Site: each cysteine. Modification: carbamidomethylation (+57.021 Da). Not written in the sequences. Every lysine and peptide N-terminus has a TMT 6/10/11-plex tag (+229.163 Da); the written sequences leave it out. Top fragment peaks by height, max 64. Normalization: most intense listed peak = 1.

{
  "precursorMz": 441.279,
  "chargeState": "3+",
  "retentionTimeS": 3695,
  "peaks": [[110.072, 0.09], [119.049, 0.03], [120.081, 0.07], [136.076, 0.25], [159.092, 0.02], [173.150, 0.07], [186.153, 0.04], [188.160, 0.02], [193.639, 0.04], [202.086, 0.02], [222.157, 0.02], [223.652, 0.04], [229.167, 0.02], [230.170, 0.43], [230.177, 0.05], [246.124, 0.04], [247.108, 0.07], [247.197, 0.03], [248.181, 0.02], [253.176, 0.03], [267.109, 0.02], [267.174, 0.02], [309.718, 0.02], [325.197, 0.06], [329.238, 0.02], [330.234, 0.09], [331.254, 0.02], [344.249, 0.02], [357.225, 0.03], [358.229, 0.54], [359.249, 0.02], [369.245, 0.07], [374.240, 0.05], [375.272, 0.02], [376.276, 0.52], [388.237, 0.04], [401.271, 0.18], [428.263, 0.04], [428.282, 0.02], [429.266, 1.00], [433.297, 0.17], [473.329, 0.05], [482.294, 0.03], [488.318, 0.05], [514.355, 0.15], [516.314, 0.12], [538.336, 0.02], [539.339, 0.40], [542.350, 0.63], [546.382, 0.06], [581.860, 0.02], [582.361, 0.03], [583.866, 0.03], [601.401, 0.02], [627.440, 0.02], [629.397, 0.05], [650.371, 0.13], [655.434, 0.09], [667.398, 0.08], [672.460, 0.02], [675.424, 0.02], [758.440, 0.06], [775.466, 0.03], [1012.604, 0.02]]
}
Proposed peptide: QALLQYK
Estimated probability: 99%
Other contenders: none found
Modifications: only the fixed ones; Chemical formula: C56[13C]8H106N12[15N]2O15; Calculated mass: 1320.8171 Da; Explained intensity: 70%; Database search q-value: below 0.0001; Organism: Homo sapiens; Measured neutral mass: 1320.815 Da
Ion assignments: 376.276 [y(1)]; 539.339 [y(2)]; 667.398 [y(3)]; 358.229 [b(1)]; 429.266 [b(2)]; 542.350 [b(3)]; 655.434 [b(4)]; 359.249 [y(1)-NH3]; 650.371 [y(3)-NH3]; 330.234 [a(1)]; 401.271 [a(2)]; 514.355 [a(3)]; 627.440 [a(4)]; 136.076 [imm Y]; 230.170 [tag ion]

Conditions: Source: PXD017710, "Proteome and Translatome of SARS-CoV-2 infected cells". The sample was prepared from Homo sapiens. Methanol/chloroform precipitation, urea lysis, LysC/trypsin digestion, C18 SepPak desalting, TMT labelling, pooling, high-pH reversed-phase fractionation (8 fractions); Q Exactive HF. Experimental condition: run type: fraction series; material: cells; fraction: 7. enzyme=trypsin. Note that the data were acquired on Q Exactive HF with HCD fragmentation.